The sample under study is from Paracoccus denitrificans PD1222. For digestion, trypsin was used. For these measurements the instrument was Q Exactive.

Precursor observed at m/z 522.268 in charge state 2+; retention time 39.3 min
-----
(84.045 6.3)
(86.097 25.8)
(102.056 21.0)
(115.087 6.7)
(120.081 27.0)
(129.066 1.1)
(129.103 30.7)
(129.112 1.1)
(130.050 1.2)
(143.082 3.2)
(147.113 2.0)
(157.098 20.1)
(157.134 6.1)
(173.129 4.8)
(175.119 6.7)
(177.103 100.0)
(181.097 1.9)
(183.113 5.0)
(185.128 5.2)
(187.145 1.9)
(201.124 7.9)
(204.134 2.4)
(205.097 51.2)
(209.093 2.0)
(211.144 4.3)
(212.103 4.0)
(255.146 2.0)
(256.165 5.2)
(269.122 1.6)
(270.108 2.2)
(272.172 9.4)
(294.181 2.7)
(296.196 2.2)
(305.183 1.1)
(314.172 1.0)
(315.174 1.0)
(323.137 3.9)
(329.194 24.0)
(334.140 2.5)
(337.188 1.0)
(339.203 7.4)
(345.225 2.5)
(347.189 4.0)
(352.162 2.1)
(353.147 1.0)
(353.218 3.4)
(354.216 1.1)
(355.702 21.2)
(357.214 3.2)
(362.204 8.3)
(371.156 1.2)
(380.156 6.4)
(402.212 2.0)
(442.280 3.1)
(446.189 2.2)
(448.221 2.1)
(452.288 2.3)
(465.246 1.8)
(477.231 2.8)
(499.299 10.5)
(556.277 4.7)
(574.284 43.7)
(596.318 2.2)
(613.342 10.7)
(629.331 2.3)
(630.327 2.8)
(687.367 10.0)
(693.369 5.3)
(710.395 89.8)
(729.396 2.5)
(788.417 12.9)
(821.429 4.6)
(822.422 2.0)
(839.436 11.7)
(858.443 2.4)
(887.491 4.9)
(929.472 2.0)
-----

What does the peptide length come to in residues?
It contains 10 residues.

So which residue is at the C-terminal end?
Arginine, i.e. R.

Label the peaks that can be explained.
175.119 (y1); 272.172 (y2); 329.194 (y3); 442.280 (y4); 499.299 (y5); 613.342 (y6); 710.395 (y7); 355.702 (y7++); 839.436 (y8); 205.097 (b2); 334.140 (b3); 255.146 (y2-NH3); 596.318 (y6-NH3); 693.369 (y7-NH3); 347.189 (y7-NH3++); 821.429 (y8-H2O); 177.103 (a2); 212.103 (PN internal); 84.045 (imm(E-H2O)); 86.097 (imm(L/I)); 102.056 (imm(E)); 120.081 (imm(F)); 129.112 (imm(R))

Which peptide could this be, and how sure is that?
1. GFEPNGLGPR - firm, 99%